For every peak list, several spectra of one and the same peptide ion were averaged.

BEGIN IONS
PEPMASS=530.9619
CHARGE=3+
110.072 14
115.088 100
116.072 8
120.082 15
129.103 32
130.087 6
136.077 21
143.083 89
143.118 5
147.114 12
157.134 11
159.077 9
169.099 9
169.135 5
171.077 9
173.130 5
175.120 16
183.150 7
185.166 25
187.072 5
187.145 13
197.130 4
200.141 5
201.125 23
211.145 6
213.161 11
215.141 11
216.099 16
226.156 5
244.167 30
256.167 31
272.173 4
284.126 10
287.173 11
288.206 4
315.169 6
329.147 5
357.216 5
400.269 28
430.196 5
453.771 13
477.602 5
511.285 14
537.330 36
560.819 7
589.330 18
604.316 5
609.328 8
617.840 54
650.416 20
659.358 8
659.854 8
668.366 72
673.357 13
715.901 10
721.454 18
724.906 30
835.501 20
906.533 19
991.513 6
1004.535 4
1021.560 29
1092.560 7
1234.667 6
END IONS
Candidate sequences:
#1 [Carbamyl]-VLTGGVDANALHRPK | secure
Chemical formula: C68H115N23O21
Calculated monoisotopic mass: 1589.8638 Da
Intensity explained: 76%
Cleavages seen: 14 of 14
Organism: Escherichia coli
Residues the ladder does not order: none
Labelled peaks:
115.088  a1
143.083  b1
668.366  y13++
617.840  y12++
537.330  y4
129.103  y1-H2O
256.167  b2
724.906  y14++
244.167  y2
1021.560  y9
400.269  y3
650.416  y5
835.501  y7
906.533  y8
589.330  y11++
721.454  y6
216.099  internal TGG
110.072  H immonium
511.285  y9++
453.771  y8++
187.145  internal LT-CO
147.114  y1
215.141  internal LT
715.901  y14-H2O++
159.077  internal TG
659.854  y13-NH3++
609.328  y12-NH3++
659.358  y13-H2O++
560.819  y10++
130.087  y1-NH3
315.169  internal TGGV
1234.667  y12
226.156  y2-H2O
329.147  internal GGVD
357.216  b3
187.072  internal DA
1004.535  y9-NH3
197.130  internal LT-H2O

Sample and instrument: Origin (species): Escherichia coli. Fragmentation was done with HCD.